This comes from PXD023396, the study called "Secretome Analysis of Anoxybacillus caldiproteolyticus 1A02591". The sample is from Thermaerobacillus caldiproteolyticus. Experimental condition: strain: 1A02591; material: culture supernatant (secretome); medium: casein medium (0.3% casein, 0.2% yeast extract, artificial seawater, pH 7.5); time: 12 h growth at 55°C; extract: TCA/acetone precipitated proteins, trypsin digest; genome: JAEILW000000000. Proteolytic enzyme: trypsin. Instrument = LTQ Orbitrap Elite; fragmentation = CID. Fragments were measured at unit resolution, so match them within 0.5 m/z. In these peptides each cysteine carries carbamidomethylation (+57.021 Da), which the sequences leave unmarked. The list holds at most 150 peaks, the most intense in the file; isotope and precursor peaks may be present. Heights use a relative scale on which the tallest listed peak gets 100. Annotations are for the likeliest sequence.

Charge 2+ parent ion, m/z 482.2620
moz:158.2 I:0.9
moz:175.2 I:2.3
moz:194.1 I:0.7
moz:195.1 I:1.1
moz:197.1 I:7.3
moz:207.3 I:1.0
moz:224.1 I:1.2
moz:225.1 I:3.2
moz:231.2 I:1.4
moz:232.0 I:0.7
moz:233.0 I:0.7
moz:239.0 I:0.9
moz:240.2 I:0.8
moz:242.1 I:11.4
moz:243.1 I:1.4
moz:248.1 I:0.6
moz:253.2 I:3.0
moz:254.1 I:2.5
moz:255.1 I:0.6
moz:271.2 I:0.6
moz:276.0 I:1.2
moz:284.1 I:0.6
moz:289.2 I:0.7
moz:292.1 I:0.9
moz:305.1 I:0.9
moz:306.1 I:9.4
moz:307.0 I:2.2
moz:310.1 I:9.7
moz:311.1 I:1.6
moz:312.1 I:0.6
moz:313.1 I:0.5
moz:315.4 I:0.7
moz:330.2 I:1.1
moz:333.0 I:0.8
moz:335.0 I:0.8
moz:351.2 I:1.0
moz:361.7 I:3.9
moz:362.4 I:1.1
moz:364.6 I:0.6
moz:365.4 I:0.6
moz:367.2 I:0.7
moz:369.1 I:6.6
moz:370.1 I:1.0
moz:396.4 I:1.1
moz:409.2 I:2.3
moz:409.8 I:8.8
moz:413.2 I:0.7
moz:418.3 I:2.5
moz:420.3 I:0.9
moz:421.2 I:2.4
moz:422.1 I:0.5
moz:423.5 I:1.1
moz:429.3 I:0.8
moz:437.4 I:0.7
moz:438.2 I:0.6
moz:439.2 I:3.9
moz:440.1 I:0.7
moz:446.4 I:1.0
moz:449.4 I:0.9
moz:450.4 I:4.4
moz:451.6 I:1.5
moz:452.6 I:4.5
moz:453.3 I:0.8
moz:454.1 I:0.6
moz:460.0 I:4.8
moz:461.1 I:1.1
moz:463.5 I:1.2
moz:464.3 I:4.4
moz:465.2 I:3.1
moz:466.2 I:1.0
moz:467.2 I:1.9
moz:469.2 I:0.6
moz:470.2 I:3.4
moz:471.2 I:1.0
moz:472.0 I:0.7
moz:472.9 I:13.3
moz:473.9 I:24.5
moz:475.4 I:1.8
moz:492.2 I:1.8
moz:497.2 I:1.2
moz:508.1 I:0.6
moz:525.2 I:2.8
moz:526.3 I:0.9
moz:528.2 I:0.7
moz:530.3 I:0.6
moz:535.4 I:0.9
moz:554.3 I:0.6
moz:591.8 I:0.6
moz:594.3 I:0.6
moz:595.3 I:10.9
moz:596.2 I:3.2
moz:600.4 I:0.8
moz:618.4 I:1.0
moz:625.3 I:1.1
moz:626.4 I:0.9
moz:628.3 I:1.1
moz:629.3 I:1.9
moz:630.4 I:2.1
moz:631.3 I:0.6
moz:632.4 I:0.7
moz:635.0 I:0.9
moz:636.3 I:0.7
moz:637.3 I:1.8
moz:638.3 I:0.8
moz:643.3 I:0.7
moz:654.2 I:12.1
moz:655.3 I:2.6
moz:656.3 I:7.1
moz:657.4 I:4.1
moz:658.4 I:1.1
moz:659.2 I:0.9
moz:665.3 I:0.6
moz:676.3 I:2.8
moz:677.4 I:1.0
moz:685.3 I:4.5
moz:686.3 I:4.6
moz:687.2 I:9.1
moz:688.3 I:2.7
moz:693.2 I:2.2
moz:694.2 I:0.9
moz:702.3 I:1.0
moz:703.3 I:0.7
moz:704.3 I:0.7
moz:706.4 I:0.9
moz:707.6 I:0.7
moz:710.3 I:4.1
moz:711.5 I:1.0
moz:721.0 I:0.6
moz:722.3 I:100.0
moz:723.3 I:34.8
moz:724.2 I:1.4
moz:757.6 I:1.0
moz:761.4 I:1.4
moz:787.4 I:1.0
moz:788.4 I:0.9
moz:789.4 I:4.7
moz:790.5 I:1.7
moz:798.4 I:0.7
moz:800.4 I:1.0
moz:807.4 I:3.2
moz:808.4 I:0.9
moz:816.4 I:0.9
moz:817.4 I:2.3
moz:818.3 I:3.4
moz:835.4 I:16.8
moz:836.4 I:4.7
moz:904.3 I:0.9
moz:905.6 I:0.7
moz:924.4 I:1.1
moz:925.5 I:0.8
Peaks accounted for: b_2-NH3 at 225.1, b_2 at 242.1, y_2 at 310.1, y_6 2+ at 361.7, y_7 2+ at 418.3, y_3-H2O at 421.2, y_3-H2O isotope at 422.1, y_3 at 439.2, y_3 isotope at 440.1, p-H2O 2+ at 472.9, b_5 at 525.2, b_5 isotope at 526.3, b_6 at 654.2, b_6 isotope at 655.3, y_6 at 722.3, y_6 isotope at 723.3, a_7 at 789.4, y_7-NH3 at 818.3, y_7 at 835.4, y_7 isotope at 836.4
Best hit: KIPADEYK
Posterior probability: 0.99
Molecular formula: C44H70N10O14 | Calculated mass: 962.5073 Da | Precursor mass error: +2.2 ppm | Matched intensity: 48% | Species: Thermaerobacillus caldiproteolyticus | Order taken from the database: P3-D5, Y7-K8